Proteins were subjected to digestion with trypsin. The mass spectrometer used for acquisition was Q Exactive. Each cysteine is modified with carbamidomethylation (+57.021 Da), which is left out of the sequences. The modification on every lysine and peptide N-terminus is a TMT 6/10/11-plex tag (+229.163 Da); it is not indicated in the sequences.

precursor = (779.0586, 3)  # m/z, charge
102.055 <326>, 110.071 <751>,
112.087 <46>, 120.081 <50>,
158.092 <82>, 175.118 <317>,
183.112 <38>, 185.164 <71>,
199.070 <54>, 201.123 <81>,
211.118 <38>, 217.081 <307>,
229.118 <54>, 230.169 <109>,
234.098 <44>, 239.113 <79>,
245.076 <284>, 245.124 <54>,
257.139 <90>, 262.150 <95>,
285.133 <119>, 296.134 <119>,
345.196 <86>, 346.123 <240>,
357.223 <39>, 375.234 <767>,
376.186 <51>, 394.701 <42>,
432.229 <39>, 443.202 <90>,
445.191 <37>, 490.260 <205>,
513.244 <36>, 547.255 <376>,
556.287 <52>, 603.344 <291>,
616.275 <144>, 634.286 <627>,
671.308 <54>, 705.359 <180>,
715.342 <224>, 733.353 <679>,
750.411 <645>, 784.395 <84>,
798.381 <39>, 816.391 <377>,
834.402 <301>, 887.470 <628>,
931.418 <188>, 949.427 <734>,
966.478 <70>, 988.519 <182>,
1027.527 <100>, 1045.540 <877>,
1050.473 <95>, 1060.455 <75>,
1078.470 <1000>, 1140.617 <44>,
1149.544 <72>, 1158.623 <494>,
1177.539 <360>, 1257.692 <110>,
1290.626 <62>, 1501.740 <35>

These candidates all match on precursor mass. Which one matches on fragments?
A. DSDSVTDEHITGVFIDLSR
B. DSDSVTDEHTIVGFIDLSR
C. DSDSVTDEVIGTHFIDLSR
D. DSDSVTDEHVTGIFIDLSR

C, sequence DSDSVTDEVIGTHFIDLSR.

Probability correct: 0.99
Annotation:
* 102.055 = immonium E
* 110.071 = immonium H
* 112.087 = immonium R-NH3
* 120.081 = immonium F
* 158.092 = y1-NH3
* 175.118 = y1
* 183.112 = int(VT-H2O)
* 199.070 = int(TD-H2O)
* 201.123 = int(VT)
* 211.118 = int(TH-CO)
* 217.081 = int(TD)
* 229.118 = int(EV)
* 230.169 = whole tag
* 239.113 = int(TH)
* 245.076 = int(DE)
* 245.124 = y2-NH3
* 257.139 = int(HF-CO)
* 262.150 = y2
* 285.133 = int(HF)
* 296.134 = int(GTH)
* 345.196 = b1
* 346.123 = int(TDE)
* 357.223 = y3-H2O
* 375.234 = y3
* 376.186 = int(FID)
* 432.229 = b2
* 443.202 = int(GTHF)
* 445.191 = int(VTDE)
* 490.260 = y4
* 513.244 = int(HFID)
* 547.255 = b3
* 603.344 = y5
* 616.275 = b4-H2O
* 634.286 = b4
* 705.359 = a5
* 715.342 = b5-H2O
* 733.353 = b5
* 750.411 = y6
* 816.391 = b6-H2O
* 834.402 = b6
* 887.470 = y7
* 931.418 = b7-H2O
* 949.427 = b7
* 988.519 = y8
* 1027.527 = y9-H2O
* 1045.540 = y9
* 1050.473 = a8
* 1060.455 = b8-H2O
* 1078.470 = b8
* 1140.617 = y10-H2O
* 1149.544 = a9
* 1158.623 = y10
* 1177.539 = b9
* 1257.692 = y11
* 1290.626 = b10